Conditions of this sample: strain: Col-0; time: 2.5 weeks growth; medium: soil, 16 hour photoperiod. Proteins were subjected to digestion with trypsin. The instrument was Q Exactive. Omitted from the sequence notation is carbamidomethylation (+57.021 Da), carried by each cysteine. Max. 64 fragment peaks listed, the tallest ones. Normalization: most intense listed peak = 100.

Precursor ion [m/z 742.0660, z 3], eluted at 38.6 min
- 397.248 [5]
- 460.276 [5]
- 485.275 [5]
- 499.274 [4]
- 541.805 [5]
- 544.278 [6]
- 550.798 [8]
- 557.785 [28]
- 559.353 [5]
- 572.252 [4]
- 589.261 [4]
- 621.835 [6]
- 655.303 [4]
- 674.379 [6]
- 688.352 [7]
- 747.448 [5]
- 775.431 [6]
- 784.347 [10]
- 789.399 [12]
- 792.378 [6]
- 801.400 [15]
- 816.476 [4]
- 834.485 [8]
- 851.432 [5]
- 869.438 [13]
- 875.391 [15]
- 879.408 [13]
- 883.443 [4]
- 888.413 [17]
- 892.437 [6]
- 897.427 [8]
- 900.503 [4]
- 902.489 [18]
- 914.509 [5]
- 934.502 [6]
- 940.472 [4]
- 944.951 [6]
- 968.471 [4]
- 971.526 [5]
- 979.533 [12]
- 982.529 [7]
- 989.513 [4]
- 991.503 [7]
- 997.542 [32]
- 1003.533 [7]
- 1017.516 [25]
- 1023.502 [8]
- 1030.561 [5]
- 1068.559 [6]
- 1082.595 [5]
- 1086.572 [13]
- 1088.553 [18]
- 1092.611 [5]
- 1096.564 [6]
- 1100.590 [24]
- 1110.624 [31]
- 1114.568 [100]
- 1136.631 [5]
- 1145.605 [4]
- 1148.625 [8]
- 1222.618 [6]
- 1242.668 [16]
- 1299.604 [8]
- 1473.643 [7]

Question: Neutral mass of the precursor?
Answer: Subtract 1.00728 from the m/z and multiply the result by 3: 2223.176 Da.

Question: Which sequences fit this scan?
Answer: KKFETLSYLPDLS[+27.9949]DVELAK
Probability correct: 90%

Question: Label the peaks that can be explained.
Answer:
y10 1114.568
b8 997.542
b9 1110.624
y10(2+) 557.785
y9 1017.516
y8 902.489
y7 789.399
b8-18 979.533
b7 834.485
y6 674.379
y10-18 1096.564
b6 747.448
y5 559.353
y4 460.276
b9-18 1092.611
b8(2+) 499.274
b7-18 816.476

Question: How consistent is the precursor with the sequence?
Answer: Calculated m/z 742.0631 implies an error of +3.9 ppm.

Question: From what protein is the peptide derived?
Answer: Ribulose bisphosphate carboxylase small subunit 2B, chloroplastic (RBCS-2B, P10797), residues 65 to 83; number of other genes with the same peptide: 3.

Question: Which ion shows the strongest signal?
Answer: m/z 1114.568, ion y10, the last 10 residues (PDLSDVELAK), charge 1+.